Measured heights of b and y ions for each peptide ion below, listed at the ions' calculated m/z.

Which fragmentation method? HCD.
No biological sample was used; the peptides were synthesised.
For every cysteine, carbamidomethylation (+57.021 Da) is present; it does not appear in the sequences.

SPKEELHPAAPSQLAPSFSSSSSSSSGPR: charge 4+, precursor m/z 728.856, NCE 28
157.097	40	b3(2+)
175.119	11	y1
185.092	78	b2
272.172	22	y2
313.187	12	b3
329.193	58	y3
382.680	5	y8(2+)
411.211	11	b7(2+)
415.547	19	b12(3+)
416.225	55	y4
442.230	7	b4
458.233	27	b13(3+)
469.712	7	y10(2+)
495.256	11	b9(2+)
495.928	87	b14(3+)
503.257	70	y5
513.228	14	y11(2+)
519.607	74	b15(3+)
530.775	74	b10(2+)
551.958	14	b16(3+)
571.272	13	b5
579.301	9	b11(2+)
580.969	7	b17(3+)
586.763	23	y12(2+)
590.289	123	y6
622.817	68	b12(2+)
629.992	10	b18(3+)
659.002	24	b19(3+)
677.321	181	y7
678.805	598	y14(2+)
684.356	12	b6
686.846	679	b13(2+)
714.323	34	y15(2+)
743.388	352	b14(2+)
764.353	200	y8
778.907	999	b15(2+)
821.415	55	b7
827.433	7	b16(2+)
851.385	162	y9
870.949	45	b17(2+)
938.417	126	y10
944.484	30	b18(2+)
988.000	15	b19(2+)
1025.449	148	y11
1031.516	6	b20(2+)
1060.542	37	b10
1172.518	40	y12
1259.550	36	y13
1356.603	173	y14
1427.640	6	y15
1556.807	6	b15

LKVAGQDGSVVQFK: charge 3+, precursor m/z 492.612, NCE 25
147.113	157	y1
242.186	196	b2
261.158	87	y4(2+)
294.181	246	y2
299.190	31	b6(2+)
310.692	139	y5(2+)
341.255	66	b3
354.208	42	y6(2+)
356.703	164	b7(2+)
385.214	43	b8(2+)
412.292	83	b4
422.240	275	y3
428.730	38	b9(2+)
469.313	28	b5
521.308	999	y4
532.772	43	y10(2+)
568.291	42	y11(2+)
597.372	51	b6
617.825	61	y12(2+)
620.377	427	y5
665.362	37	b13(2+)
681.872	156	y13(2+)
707.409	282	y6
712.399	96	b7
764.430	226	y7
769.420	84	b8
856.452	149	b9
879.457	189	y8
955.521	54	b10

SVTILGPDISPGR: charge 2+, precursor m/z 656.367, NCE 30
175.119	15	y1
187.108	98	b2
288.155	217	b3
329.193	46	y3
371.198	67	y7(2+)
399.709	25	y8(2+)
401.239	133	b4
416.225	68	y4
456.251	48	y9(2+)
512.793	5	y10(2+)
514.324	20	b5
529.309	164	y5
571.345	5	b6
644.336	18	y6
741.389	392	y7
798.410	999	y8
911.495	527	y9
1024.579	59	y10
1125.626	67	y11

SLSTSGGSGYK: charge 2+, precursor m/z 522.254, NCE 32
147.113	65	y1
201.123	431	b2
288.155	52	b3
367.198	26	y3
511.251	35	y5
568.273	137	y6
655.305	308	y7
756.352	227	y8
843.384	999	y9

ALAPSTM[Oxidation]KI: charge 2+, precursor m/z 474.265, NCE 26
132.102	18	y1
185.128	287	b2
260.197	45	y2
382.205	84	y7(2+)
407.232	103	y3
408.718	4	b8(2+)
438.747	139	y8(2+)
541.298	4	b6
688.333	7	b7
763.402	999	y7
816.428	6	b8
876.486	20	y8

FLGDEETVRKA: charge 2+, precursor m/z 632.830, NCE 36
261.160	73	b2
374.251	52	y3
473.319	41	y4
502.754	87	y9(2+)
559.296	86	y10(2+)
574.367	137	y5
703.410	111	y6
832.452	215	y7
947.479	103	y8
1004.501	999	y9
1117.585	92	y10

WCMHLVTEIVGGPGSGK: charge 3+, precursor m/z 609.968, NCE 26
147.113	7	y1
204.134	18	y2
223.124	5	y5(2+)
251.635	8	y6(2+)
291.166	15	y3
329.680	107	y8(2+)
347.117	14	b2
348.188	5	y4
364.654	31	b5(2+)
386.222	23	y9(2+)
414.188	27	b6(2+)
445.241	103	y5
464.712	30	b7(2+)
501.267	13	y11(2+)
502.262	167	y6
529.233	255	b8(2+)
559.283	999	y7
585.775	130	b9(2+)
615.217	37	b4
635.310	17	b10(2+)
658.352	518	y8
675.872	13	y14(2+)
728.301	61	b5
741.393	20	y15(2+)
771.436	110	y9
821.408	25	y16(2+)
827.369	99	b6
928.417	32	b7
1001.526	75	y11
1057.459	307	b8
1170.543	171	b9